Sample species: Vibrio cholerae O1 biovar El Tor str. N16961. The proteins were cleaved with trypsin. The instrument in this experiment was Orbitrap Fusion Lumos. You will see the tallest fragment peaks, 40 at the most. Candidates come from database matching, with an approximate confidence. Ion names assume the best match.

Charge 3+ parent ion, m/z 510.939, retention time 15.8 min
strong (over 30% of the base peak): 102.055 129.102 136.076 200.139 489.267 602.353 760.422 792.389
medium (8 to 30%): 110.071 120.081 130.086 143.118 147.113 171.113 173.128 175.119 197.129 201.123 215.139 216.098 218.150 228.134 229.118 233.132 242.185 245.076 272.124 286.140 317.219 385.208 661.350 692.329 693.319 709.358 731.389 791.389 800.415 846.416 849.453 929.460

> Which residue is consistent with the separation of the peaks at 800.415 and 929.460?
The spacing of 129.045 matches glutamate (E), whose residue mass is 129.043.

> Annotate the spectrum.
102.055 [immonium E]; 129.102 [y(1)-H2O+]; 130.086 [y(1)-NH3+]; 147.113 [y(1)+]; 200.139 [y(2)-H2O+]; 201.123 [y(2)-NH3+]; 218.150 [y(2)+]; 242.185 [b(2)+]; 272.124 [internal GDV]; 286.140 [internal IGD]; 317.219 [y(3)+]; 385.208 [internal IGDV]; 489.267 [y(5)+]; 602.353 [y(6)+]; 709.358 [y(13)++]; 731.389 [y(7)+]; 800.415 [b(7)+]; 846.416 [y(8)+]; 929.460 [b(8)+]

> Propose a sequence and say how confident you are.
IKVESQDEIGDVAK
P(correct): 0.99

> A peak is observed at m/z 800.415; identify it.
Peak at m/z 800.415, assigned b(7)+: the first 7 residues (IKVESQD), charge 1+.